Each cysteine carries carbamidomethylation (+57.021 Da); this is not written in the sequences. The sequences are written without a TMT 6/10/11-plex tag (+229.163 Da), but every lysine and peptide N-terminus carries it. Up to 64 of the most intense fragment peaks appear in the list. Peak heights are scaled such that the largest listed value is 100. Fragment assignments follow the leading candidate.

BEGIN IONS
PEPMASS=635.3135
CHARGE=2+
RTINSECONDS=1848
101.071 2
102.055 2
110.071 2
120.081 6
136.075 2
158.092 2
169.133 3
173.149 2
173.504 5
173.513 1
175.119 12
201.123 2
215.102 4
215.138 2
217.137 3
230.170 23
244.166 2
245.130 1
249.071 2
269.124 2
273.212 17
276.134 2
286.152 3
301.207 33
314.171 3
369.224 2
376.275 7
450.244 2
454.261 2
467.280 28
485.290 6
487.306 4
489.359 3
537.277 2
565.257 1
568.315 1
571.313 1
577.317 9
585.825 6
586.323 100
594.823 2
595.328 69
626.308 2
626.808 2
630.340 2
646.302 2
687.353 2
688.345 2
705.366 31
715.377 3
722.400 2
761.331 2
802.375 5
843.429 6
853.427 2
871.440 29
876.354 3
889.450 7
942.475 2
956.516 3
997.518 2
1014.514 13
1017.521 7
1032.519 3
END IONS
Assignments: y1 = 175.119 | y3 = 450.244 | y4 = 537.277 | y6 = 705.366 | b1 = 301.207 | b3 = 565.257 | y1-NH3 = 158.092 | y2-NH3 = 286.152 | y6-H2O = 687.353 | y6-NH3 = 688.345 | y8-H3PO4 = 871.440 | b3-H3PO4 = 467.280 | b6-H3PO4 = 722.400 | b6-H2O = 802.375 | a1 = 273.212 | prec-H3PO4 2+ = 586.323 | prec-H2O 2+ = 626.308 | internal FQ = 276.134 | immonium Q = 101.071 | immonium F = 120.081 | tag ion = 230.170 | prec-H2O 2+ isotope = 626.808
Shortlist:
1. APS[Phospho]PASFQR, probability 99%
Calculated mass: 1268.6117 Da
Precursor mass error: +0.6 ppm
Cleavages seen: 5 of 8
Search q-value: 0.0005
From protein: AT-rich interactive domain-containing protein 1B (ARID1B, Q8NFD5)
Residues: 1623-1631
Observed mass: 1268.612 Da
Stretches of unproven order: P2-S3, P4-A5, F7-Q8

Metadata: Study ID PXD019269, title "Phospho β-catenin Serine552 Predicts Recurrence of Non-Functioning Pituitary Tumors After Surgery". Biological source: Homo sapiens. The sample: material: pituitary tumour tissue; clinical group: non-functioning pituitary tumour; extract: TiO2 phosphopeptide enrichment; tmt channels: non-invasive/non-recurrent (126), invasive (127, 129), recurrent (130); fraction: bRPLC fraction 12. Peptides were generated by digestion with trypsin. Instrument used: LTQ Orbitrap. Fragmentation used: HCD.